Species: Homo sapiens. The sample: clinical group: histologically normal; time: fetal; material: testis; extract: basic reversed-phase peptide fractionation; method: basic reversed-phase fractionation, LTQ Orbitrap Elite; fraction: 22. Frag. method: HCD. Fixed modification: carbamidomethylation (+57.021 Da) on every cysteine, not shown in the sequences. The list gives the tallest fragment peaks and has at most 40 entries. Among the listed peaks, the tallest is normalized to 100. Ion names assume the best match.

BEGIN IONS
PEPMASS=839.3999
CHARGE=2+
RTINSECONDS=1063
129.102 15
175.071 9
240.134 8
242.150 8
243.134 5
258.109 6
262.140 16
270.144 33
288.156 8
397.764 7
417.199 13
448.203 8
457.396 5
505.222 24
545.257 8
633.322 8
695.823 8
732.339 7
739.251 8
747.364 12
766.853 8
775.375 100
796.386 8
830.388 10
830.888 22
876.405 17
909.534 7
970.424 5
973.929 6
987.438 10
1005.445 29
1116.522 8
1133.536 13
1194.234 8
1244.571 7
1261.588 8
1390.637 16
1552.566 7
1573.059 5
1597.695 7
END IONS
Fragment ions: y2 (262.140); y4 (448.203); y5 (505.222); y6 (633.322); y7 (747.364); y8 (876.405); y9 (1005.445); y10 (1133.536); y11 (1261.588); y12 (1390.637); y12(2+) (695.823); b2 (175.071); b3 (288.156); b4 (417.199); b5 (545.257); y1-18 (129.102); y9-18 (987.438); y10-17 (1116.522); y11-17 (1244.571); b3-18 (270.144); precursor-18(2+) (830.388); precursor-17(2+) (830.888); internal IE (243.134); internal EQ (258.109)
Peptide: SSIEQKEENKGGEDK
How sure: 0.99
Molecular formula: C67H112N20O30; Mass error: -0.0 ppm; Bond coverage: 11 of 14; Species: Homo sapiens; Measured neutral mass: 1676.785 Da